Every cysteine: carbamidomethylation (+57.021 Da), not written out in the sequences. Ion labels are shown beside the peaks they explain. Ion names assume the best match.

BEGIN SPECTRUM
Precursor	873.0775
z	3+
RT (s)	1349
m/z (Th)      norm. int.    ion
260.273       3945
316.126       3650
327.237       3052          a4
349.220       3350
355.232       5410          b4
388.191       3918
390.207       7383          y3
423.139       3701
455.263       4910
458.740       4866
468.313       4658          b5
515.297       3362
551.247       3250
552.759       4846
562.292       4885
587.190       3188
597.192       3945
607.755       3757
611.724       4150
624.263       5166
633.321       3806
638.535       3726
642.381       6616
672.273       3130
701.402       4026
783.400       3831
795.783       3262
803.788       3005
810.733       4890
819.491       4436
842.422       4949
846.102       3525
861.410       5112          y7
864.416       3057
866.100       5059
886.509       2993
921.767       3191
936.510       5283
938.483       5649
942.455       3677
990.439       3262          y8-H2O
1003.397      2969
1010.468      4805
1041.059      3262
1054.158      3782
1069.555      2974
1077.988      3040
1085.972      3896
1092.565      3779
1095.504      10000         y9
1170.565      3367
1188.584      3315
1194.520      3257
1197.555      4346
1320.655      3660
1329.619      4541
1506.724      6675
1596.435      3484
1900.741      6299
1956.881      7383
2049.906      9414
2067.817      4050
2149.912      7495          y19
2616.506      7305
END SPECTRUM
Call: GILALTPDEFGGSYTSFDINENTR (60%)
Neutral mass: 2616.211 Da

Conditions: organism=Halobacterium salinarum NRC-1. Recorded for this sample: strain: NRC-1; material: cell envelope extract; extract: cell envelope proteins, tryptic digest. Protease for the digest: trypsin. Acquisition instrument: maXis.